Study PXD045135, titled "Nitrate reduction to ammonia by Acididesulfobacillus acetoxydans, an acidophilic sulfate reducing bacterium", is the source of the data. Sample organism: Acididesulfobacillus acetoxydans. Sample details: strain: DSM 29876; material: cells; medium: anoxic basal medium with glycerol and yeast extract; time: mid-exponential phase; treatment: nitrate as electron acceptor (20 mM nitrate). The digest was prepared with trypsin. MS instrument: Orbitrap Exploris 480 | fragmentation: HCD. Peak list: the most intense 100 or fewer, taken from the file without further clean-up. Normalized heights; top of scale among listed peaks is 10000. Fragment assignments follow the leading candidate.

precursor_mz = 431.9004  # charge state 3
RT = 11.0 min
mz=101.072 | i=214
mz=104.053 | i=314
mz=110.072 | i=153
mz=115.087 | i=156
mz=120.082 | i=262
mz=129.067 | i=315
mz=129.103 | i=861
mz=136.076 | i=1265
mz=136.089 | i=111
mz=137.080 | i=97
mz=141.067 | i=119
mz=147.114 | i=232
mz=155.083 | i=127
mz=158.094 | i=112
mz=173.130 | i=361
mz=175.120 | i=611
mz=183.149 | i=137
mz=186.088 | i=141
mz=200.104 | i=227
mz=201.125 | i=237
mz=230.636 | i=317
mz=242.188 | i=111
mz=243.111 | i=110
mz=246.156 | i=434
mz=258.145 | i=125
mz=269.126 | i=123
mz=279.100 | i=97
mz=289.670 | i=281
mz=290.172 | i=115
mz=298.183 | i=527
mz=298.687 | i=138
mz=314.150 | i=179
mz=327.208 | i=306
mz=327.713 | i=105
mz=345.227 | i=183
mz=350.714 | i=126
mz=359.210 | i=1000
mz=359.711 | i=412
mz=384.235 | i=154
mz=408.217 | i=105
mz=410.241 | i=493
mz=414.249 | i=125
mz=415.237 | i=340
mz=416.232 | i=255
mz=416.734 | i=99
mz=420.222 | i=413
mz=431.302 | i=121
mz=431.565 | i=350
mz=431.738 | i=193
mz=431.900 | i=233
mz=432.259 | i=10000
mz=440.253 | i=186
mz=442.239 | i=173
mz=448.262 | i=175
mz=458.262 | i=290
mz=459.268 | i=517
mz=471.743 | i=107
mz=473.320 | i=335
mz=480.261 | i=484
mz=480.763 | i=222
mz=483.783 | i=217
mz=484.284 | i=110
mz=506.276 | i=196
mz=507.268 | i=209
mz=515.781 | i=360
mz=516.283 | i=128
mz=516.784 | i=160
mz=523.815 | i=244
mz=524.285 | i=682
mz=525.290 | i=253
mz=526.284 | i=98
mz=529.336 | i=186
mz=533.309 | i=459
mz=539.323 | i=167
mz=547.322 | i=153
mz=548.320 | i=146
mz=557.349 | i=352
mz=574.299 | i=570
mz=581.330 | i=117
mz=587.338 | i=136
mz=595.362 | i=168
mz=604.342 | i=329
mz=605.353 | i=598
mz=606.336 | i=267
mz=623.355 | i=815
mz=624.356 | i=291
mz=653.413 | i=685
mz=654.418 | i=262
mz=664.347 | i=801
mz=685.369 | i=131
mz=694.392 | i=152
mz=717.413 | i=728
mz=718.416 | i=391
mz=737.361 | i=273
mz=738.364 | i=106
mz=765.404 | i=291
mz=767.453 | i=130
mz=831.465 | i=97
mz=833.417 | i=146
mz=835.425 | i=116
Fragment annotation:
175.120 → y1+ +R
246.156 → y2+ +A
345.227 → y3+ +V
459.268 → y4+ +N
574.299 → y5+ +D
737.361 → y6+ +Y
458.262 → b4+
835.425 → b7+ +VYD
158.094 → y1-NH3+
442.239 → y4-NH3+
440.253 → b4-H2O+
539.323 → b5-H2O+
431.900 → precursor+++
136.076 → immonium Y
137.080 → immonium Y 13C
738.364 → y6+ 13C
Candidates, best first:
1. KVETVYDNVAR (almost certain, 99%)
Modifications: none
Explained intensity: 14%
Measured neutral mass: 1292.679 Da